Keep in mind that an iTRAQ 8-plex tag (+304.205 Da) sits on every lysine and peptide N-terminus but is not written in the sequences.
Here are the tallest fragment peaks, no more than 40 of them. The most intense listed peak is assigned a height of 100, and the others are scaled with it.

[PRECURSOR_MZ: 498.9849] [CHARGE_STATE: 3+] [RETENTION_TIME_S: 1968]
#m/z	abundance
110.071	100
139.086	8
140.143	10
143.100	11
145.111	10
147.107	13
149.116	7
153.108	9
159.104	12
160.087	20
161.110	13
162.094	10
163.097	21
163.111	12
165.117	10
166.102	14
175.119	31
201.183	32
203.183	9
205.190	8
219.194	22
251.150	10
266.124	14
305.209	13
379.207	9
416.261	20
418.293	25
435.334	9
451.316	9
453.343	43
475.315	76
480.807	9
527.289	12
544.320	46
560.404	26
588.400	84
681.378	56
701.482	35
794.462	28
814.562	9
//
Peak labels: 175.119 -> y1+, 416.261 -> y3+, 544.320 -> y4+, 681.378 -> y5+, 794.462 -> y6+, 418.293 -> b1+, 475.315 -> b2+, 588.400 -> b3+, 701.482 -> b4+, 814.562 -> b5+, 527.289 -> y4-NH3+, 560.404 -> a3+, 251.150 -> LH internal, 266.124 -> HQ internal, 379.207 -> LHQ internal, 110.071 -> H immonium
Candidates, best first:
1. LGLILHQLQR (confidence 0.99)
Mods: only the fixed ones; Monoisotopic mass: 1493.9349 Da; Mass error: -1.3 ppm; Backbone bonds with an ion: 8 of 9; From protein: Tetratricopeptide repeat protein 7B (A0A3Q1EQL9); Location: 782-791; Protein's organism: Acanthochromis polyacanthus; Precursor neutral mass: 1493.933 Da; Residues whose order the peaks leave open: L8-Q9

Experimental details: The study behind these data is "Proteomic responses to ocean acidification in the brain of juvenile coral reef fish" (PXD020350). The sample material stems from Acanthochromis polyacanthus. Recorded for this sample: material: whole brain; time: juvenile, 5 weeks old; extract: protein, tryptic peptides, SCX fractionated; mixed channels: control and elevated CO2 (short-term, long-term, inter-generational) for sensitive and tolerant parental phenotypes. For digestion, trypsin was used. For these measurements the instrument was Q Exactive HF.